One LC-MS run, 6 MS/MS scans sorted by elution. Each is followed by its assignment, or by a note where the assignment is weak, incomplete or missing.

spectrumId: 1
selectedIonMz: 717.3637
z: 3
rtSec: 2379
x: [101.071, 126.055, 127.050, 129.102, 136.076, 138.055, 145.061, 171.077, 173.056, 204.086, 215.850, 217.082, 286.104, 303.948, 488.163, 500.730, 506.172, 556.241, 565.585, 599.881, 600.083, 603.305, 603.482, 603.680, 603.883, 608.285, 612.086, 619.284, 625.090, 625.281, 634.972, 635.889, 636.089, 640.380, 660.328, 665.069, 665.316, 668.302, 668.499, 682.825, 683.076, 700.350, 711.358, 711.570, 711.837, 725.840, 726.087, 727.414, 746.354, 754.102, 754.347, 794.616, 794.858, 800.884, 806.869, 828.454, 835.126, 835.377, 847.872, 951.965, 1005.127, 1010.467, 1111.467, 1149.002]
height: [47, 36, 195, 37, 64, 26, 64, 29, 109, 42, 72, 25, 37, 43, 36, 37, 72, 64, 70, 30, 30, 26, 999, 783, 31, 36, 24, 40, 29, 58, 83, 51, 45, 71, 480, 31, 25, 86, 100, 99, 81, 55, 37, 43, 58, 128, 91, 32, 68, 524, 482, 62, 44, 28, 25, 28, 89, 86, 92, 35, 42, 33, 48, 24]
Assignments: 640.380 (y6) | 727.414 (y7) | 828.454 (y8) | 1010.467 (b9) | 711.358 (precursor-H2O^3) | 101.071 (immonium Q) | 136.076 (immonium Y)
Match: TGYETSKKDPSQTSPLGTPR
Probability: 0.60
Lower-ranked matches: none
Observed mass: 2149.069 Da

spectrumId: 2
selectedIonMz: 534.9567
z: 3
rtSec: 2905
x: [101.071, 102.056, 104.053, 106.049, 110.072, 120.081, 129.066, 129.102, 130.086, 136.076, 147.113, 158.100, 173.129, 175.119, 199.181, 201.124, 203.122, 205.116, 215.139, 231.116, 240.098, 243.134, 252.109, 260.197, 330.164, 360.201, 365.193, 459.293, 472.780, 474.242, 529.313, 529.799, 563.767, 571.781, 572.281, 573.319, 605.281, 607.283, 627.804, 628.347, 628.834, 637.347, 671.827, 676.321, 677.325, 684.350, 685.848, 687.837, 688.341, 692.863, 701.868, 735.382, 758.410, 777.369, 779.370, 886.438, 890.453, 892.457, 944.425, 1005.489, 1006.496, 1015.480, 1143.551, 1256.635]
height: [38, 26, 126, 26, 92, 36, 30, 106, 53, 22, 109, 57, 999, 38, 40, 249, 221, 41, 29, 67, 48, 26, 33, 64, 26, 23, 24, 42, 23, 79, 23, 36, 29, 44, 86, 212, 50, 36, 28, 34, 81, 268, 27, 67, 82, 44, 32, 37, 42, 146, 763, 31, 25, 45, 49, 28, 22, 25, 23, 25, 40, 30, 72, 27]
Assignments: 147.113 (y1) | 260.197 (y2) | 459.293 (y4) | 472.780 (y8^2) | 529.799 (y9^2) | 573.319 (y10^2) | 637.347 (y11^2) | 701.868 (y12^2) | 758.410 (y13^2) | 201.124 (b2) | 330.164 (b3) | 129.102 (y1-H2O) | 130.086 (y1-NH3) | 628.347 (y11-H2O^2) | 628.834 (y11-NH3^2) | 692.863 (y12-H2O^2) | 173.129 (a2) | 215.139 (int(LE-CO)) | 243.134 (int(LE)) | 101.071 (immonium Q) | 102.056 (immonium E)
Match: SLEQSNSRLEAQIK
Probability: 0.90
Lower-ranked matches: none
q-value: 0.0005 | Protein match: Keratin, type I cytoskeletal 20 (Krt20, Q9D312) | Residues: 97-110 | Taxon: Mus musculus | Observed mass: 1601.848 Da

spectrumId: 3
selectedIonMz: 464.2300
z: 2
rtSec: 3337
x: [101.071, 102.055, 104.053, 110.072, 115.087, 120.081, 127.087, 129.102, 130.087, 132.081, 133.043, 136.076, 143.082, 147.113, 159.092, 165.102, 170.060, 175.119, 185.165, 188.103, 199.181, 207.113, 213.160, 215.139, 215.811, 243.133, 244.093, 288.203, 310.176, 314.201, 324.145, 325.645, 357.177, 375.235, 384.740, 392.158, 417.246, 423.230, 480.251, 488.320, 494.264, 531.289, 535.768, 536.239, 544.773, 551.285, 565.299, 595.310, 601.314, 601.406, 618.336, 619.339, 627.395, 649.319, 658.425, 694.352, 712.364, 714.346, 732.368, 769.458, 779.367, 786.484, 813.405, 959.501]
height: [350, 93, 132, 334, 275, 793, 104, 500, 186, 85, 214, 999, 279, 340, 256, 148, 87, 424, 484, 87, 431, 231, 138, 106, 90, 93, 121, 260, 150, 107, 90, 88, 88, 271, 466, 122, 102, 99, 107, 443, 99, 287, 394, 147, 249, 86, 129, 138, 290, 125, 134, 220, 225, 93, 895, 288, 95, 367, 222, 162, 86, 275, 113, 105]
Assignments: 147.113 (y1) | 494.264 (y4) | 565.299 (y5) | 712.364 (y6) | 813.405 (y7) | 129.102 (y1-H2O) | 130.087 (y1-NH3) | 694.352 (y6-H2O) | 188.103 (a2) | 102.055 (immonium E) | 120.081 (immonium F)
Match: NTFAFAEK
Probability: 0.90
Lower-ranked matches: none
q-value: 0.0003 | Protein match: A-kinase anchor protein 9 (Akap9, Q70FJ1) | Residues: 827-834 | Taxon: Mus musculus | Observed mass: 926.445 Da

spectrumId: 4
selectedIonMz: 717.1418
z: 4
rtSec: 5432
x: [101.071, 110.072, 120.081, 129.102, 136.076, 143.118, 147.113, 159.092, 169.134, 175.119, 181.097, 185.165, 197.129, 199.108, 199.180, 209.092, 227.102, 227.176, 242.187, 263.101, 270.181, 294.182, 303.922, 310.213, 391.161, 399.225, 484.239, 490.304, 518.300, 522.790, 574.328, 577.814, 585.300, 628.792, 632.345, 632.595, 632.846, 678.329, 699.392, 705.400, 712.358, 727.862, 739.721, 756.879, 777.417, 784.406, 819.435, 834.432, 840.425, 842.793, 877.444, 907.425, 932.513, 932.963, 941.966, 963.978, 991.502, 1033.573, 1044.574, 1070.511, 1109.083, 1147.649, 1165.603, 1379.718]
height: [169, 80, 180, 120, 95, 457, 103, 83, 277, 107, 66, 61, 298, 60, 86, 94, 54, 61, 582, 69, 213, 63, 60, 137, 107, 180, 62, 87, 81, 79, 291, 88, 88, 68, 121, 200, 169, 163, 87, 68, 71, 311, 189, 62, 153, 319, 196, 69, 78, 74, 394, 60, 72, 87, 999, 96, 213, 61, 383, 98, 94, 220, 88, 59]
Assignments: 147.113 (y1) | 1147.649 (y10) | 574.328 (y10^2) | 1109.083 (y20^2) | 739.721 (y20^3) | 777.417 (y21^3) | 842.793 (y23^3) | 632.345 (y23^4) | 227.102 (b2) | 129.102 (y1-H2O) | 242.187 (y2-H2O) | 932.513 (y8-NH3) | 1033.573 (y9-NH3) | 209.092 (b2-H2O) | 518.300 (b5-H2O) | 199.108 (a2) | 101.071 (immonium Q) | 110.072 (immonium H) | 136.076 (immonium Y) | 632.595 (y23^4 13C) | 632.846 (y23^4 13C2)
Match: EPIPVLPTVHYNMGGIPTNYKGQVLK
Probability: 0.60
Lower-ranked matches: none
Observed mass: 2864.538 Da

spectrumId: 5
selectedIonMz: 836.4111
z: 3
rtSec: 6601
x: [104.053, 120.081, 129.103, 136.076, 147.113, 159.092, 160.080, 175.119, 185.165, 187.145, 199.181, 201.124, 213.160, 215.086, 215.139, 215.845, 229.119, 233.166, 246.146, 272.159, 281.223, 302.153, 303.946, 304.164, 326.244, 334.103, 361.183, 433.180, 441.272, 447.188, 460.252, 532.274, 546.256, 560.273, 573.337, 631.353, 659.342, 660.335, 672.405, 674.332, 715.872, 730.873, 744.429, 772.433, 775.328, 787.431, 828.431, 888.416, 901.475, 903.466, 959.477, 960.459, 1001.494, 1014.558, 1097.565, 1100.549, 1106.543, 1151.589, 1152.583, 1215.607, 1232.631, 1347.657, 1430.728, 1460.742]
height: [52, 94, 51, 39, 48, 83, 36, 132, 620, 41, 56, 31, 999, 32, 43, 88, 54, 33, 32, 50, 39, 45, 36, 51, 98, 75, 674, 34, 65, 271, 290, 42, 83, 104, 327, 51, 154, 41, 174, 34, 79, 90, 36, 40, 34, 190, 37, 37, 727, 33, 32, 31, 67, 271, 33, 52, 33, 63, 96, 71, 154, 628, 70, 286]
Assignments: 147.113 (y1) | 828.431 (y7) | 959.477 (y8) | 1106.543 (y9) | 1430.728 (y12) | 715.872 (y12^2) | 129.103 (y1-H2O) | 215.086 (b2-H2O) | 104.053 (immonium M) | 120.081 (immonium F)
Match: MTAGNVAMVMAPNLFMC[Carbamidomethyl]HTLGLK
Probability: 0.60
Lower-ranked matches: none
Observed mass: 2506.211 Da

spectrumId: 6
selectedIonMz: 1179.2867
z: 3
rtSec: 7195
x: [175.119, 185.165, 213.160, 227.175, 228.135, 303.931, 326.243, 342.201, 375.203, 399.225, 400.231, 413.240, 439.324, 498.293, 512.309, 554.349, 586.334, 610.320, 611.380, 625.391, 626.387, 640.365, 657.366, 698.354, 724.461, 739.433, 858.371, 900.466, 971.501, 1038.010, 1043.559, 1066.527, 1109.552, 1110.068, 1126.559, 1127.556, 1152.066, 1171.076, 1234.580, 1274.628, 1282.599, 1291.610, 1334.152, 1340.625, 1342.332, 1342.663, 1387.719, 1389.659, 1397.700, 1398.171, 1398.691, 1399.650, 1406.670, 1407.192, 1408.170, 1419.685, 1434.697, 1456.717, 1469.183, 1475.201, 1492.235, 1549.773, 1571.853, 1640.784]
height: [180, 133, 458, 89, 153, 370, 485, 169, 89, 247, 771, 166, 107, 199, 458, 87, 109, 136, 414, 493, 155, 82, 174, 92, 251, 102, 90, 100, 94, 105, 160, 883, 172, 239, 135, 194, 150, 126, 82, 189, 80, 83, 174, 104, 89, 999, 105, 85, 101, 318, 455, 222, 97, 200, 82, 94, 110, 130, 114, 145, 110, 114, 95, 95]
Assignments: 175.119 (y1) | 400.231 (y4) | 586.334 (y6) | 657.366 (y7) | 1043.559 (y10) | 1640.784 (y15) | 1038.010 (y19^2) | 1152.066 (y21^2) | 1342.663 (y25^2) | 213.160 (b2) | 326.243 (b3) | 439.324 (b4) | 554.349 (b5) | 625.391 (b6) | 724.461 (b7) | 1334.152 (y25-NH3^2) | 1397.700 (y26-H2O^2) | 1398.171 (y26-NH3^2) | 185.165 (a2) | 227.175 (int(II)) | 228.135 (int(VQ)) | 342.201 (int(IID)) | 399.225 (int(IDAV)) | 413.240 (int(IIDA)) | 610.320 (int(PGNILD))
Match: VIIIDAVQPGNILDSFTVC[Carbamidomethyl]NSHVLC[Carbamidomethyl]IASVPGAR
Probability: 0.90
Lower-ranked matches: none
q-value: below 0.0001 | Protein match: C-Jun-amino-terminal kinase-interacting protein 4 (Spag9, Q58A65) | Residues: 770-802 | Taxon: Mus musculus | Observed mass: 3534.838 Da

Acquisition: The biological source of the sample is Mus musculus. The sample: genotype: wild type; health: healthy. Digest: trypsin. Instrument: Q Exactive HF-X (fragmentation by HCD).